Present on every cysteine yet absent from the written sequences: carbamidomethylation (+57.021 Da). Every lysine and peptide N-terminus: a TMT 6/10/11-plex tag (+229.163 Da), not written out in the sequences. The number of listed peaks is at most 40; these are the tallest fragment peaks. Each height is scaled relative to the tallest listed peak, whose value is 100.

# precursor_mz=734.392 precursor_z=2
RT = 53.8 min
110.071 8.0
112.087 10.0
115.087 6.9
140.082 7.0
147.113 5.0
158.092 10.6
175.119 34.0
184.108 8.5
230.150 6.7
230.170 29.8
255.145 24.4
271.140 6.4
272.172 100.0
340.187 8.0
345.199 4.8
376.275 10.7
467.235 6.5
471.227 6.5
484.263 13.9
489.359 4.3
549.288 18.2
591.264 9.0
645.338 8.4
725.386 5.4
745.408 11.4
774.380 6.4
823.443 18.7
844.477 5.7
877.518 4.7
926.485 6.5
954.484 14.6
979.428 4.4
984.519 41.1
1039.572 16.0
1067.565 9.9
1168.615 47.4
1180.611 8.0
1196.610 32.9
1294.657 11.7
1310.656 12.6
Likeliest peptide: DMDATSELK [highly likely, 90%]
Modifications: only the fixed ones | Monoisotopic mass: 1466.7692 Da | Share of listed intensity explained: 12% | Bonds covered: 4 of 8 | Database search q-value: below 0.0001 | Residues the ladder does not order: M2-D3, A4-E7
Fragment matches:
230.170,whole tag
345.199,b1
376.275,y1
489.359,y2
591.264,b3
725.386,parent-H2O^2+
877.518,y6
979.428,b7

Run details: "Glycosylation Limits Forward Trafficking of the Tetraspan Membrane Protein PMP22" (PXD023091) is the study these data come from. organism=Homo sapiens. Sample conditions: strain: HEK293; material: cell lysate; treatment: anti-myc co-immunoprecipitation (PMP22 bait); extract: anti-myc immunoprecipitate; method: TMT 6-plex, MudPIT LC-MS/MS. Proteins were proteolysed with trypsin. Fragmentation mode: HCD.